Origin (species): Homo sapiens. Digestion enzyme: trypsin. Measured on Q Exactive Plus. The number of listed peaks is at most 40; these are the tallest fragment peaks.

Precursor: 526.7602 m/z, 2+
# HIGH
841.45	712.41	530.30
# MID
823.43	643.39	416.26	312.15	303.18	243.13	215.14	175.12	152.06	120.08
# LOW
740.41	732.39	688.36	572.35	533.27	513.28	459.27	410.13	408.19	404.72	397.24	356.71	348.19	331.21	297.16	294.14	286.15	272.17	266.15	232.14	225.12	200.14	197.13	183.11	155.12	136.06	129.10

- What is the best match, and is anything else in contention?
  LES[Phospho]LNIQR - confident, 99%

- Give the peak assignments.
  712.41 [y_6-H3PO4] | 841.45 [y_7-H3PO4] | 530.30 [y_4] | 215.14 [a_2] | 175.12 [y_1] | 303.18 [y_2] | 643.39 [y_5] | 416.26 [y_3] | 243.13 [b_2] | 312.15 [b_3-H3PO4] | 513.28 [y_4-NH3] | 286.15 [y_2-NH3] | 356.71 [y_6-H3PO4^2] | 225.12 [b_2-H2O] | 410.13 [b_3]

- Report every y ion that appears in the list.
  y1, y2, y3, y4 and y5.

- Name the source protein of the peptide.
  Eukaryotic translation initiation factor 3 subunit A (EIF3A, Q14152), residues 582 to 589.

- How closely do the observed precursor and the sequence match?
  A theoretical m/z of 526.7604 puts the error at -0.5 ppm.